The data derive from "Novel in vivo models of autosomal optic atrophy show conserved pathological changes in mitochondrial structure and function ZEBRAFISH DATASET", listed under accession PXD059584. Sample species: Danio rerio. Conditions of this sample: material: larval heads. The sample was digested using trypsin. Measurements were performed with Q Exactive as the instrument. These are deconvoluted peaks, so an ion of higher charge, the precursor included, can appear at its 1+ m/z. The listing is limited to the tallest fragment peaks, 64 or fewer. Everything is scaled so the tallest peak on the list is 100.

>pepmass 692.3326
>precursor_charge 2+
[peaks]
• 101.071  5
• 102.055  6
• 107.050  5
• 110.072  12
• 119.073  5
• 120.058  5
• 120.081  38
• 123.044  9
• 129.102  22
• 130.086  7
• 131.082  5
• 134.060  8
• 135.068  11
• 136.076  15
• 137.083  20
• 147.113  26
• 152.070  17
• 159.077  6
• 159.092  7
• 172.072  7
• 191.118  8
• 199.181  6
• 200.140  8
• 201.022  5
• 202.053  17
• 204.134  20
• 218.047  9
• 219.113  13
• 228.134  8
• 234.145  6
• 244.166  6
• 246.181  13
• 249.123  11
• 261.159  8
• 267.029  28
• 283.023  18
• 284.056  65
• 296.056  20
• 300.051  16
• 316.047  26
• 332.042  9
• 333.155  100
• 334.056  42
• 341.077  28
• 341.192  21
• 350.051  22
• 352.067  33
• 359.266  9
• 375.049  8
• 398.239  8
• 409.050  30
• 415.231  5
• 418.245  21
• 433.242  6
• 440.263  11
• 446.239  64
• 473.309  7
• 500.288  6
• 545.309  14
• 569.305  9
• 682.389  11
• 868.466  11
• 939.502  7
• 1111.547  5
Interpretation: ASNGDAWLEVHGK (very likely, 90%)
Modified residues: none; Chemical formula: C60H90N18O20; Calculated monoisotopic mass: 1382.6579 Da; Backbone bonds with an ion: 10 of 12; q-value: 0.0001; Source protein: Stress-70 protein, mitochondrial (hspa9, Q5XJ12); Location: 150-162; Organism: Danio rerio; Order not fixed by the main ion series: A1-S2, G4-D5
Assignments: y1 147.113 | y2 204.134 | y3 341.192 | y4 440.263 | y5 569.305 | y6 682.389 | y7 868.466 | y8 939.502 | y10 1111.547 | b2 159.077 | y1-H2O 129.102 | y1-NH3 130.086 | a2 131.082 | immonium E 102.055 | immonium H 110.072 | immonium W 159.092